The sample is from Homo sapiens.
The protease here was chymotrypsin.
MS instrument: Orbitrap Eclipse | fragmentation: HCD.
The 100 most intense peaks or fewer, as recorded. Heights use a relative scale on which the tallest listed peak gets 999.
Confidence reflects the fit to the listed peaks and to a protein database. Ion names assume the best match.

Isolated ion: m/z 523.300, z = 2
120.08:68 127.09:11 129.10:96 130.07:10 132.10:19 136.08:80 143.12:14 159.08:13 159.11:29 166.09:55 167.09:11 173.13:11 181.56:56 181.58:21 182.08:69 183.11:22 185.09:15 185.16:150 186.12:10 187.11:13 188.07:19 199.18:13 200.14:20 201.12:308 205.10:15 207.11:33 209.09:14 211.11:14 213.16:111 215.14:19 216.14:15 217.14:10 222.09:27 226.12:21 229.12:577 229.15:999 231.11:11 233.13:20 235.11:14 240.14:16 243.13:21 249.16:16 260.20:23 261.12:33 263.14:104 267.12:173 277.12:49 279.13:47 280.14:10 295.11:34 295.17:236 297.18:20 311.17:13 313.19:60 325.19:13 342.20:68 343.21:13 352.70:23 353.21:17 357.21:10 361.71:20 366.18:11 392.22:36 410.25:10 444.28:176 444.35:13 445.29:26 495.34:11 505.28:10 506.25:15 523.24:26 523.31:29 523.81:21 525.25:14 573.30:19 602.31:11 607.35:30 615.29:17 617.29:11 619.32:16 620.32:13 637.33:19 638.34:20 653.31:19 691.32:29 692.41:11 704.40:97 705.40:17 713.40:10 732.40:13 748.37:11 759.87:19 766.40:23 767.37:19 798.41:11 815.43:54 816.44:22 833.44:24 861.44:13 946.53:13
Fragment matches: 132.10 -> y1+ | 136.08 -> imm. Y | 185.16 -> a2+ | 213.16 -> b2+ | 260.20 -> y2+ | 295.17 -> y5-H2O++ | 313.19 -> internal-PSK | 342.20 -> b3+ | 352.70 -> y6++ | 444.28 -> y4+ | 445.29 -> y4+ M+1 | 523.31 -> prec++ | 523.81 -> prec++ M+1 | 602.31 -> b5+ | 607.35 -> y5+ | 704.40 -> y6+ | 705.40 -> y6+ M+1 | 815.43 -> y7-H2O+ | 816.44 -> y7-H2O+ M+1 | 833.44 -> y7+ | 946.53 -> y8+
Shortlist:
1. VLEPYPSKL, probability 99%
Modified residues: none; Chemical formula: C50H80N10O14; Explained intensity: 26%; Bonds covered: 7 of 8; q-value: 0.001; Species: Homo sapiens; Measured neutral mass: 1044.585 Da; Specificity: one end was not made by the enzyme; Residues whose order the peaks leave open: P6-S7